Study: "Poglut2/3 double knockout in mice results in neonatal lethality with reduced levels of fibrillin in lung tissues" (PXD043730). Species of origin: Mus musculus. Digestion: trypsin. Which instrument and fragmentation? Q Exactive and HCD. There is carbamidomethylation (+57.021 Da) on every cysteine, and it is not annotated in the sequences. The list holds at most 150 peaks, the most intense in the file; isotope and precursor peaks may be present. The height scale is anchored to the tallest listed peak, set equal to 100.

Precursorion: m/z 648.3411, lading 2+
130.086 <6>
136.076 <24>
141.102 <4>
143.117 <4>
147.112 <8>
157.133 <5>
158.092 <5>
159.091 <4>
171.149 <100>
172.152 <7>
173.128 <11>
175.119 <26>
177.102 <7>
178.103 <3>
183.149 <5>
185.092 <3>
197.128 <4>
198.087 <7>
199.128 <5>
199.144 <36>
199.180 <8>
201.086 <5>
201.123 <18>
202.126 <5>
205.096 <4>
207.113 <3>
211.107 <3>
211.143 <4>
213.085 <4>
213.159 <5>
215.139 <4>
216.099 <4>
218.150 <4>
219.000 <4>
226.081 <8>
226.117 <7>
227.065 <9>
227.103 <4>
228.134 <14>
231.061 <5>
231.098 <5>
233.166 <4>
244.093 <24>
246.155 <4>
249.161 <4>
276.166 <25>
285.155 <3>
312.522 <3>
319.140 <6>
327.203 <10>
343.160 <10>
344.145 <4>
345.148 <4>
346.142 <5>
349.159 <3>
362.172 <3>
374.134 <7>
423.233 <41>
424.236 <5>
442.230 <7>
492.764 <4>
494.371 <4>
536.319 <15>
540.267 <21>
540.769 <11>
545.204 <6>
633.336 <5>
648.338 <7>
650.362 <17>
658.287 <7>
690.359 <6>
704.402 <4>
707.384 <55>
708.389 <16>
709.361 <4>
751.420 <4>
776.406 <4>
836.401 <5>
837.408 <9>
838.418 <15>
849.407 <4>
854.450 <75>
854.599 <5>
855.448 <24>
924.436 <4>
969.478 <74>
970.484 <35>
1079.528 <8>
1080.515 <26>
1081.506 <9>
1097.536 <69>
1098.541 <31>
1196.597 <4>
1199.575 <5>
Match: VVQDFGNIFTR
Match confidence: firm, 99%
PTMs: none
Molecular formula: C59H90N16O17
Calculated mass: 1294.6670 Da
Error: +0.5 ppm
Explained intensity: 72%
Protein: Lysosomal protective protein (Ctsa, P16675)
Protein's organism: Mus musculus
Observed mass: 1294.668 Da
Marked peaks:
y1-NH3 158.092
a2 171.149
a2 isotope 172.152
y1 175.119
internal FG-CO 177.102
b2 199.144
internal FG 205.096
internal QD-CO 216.099
internal VQ 228.134
internal QD 244.093
y2 276.166
internal GNI 285.155
internal FGN 319.140
b3 327.203
internal VQD 343.160
y3 423.233
y3 isotope 424.236
b4 442.230
y4 536.319
y9-H2O++ 540.267
y9-H2O++ isotope 540.769
y5-NH3 633.336
precursor++ 648.338
y5 650.362
y6-NH3 690.359
y6 707.384
y6 isotope 708.389
y7 854.450
y7 isotope 855.448
y8 969.478
y8 isotope 970.484
y9-H2O 1079.528
y9-NH3 1080.515
y9 1097.536
y9 isotope 1098.541
y10 1196.597